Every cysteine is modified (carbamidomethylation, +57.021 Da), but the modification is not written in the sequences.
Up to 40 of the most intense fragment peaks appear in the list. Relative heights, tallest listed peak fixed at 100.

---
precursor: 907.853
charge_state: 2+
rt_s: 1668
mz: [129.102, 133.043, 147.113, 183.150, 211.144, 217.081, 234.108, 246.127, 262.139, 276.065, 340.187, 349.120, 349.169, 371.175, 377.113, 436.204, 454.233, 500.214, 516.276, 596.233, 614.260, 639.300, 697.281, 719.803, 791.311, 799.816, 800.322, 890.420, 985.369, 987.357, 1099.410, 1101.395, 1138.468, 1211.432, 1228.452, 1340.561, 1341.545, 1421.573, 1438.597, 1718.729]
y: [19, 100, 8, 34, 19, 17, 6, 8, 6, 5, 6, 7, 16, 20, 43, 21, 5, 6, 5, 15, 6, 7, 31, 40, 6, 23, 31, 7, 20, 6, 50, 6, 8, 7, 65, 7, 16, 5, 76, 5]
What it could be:
1. TDCPIENCQTCSSDK (very strong, 99%)
PTMs: only the fixed ones
Calculated monoisotopic mass: 1813.6917 Da
Backbone bonds with an ion: 12 of 14
Observed mass: 1813.691 Da
Specificity: one end was not made by the enzyme
Order not fixed by the main ion series: T1-D2, C8-Q9
Annotation: y1 at 147.113, y2 at 262.139, y3 at 349.169, y4 at 436.204, y5 at 596.233, y6 at 697.281, y8 at 985.369, y9 at 1099.410, y10 at 1228.452, y11 at 1341.545, y12 at 1438.597, y12^2 at 719.803, y13^2 at 799.816, b2 at 217.081, b3 at 377.113, y1-H2O at 129.102, y10-NH3 at 1211.432, y12-NH3 at 1421.573, y13-NH3^2 at 791.311, b9-NH3 at 1101.395, a3 at 349.120, int PI-CO at 183.150, int PI at 211.144, int DC at 276.065, int PIE at 340.187, int CPI at 371.175, int CPIE at 500.214, int PIENC at 614.260, Imm-C(cam) at 133.043, y13^2+i at 800.322

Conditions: This sample is of Giardia lamblia ATCC 50803 origin. The sample: material: trophozoite cells; medium: TYI-S-33; strain: WB-C6; genotype: parental, metronidazole sensitive. Protein digestion was performed with trypsin. Instrument: Q Exactive Plus; fragmentation: HCD.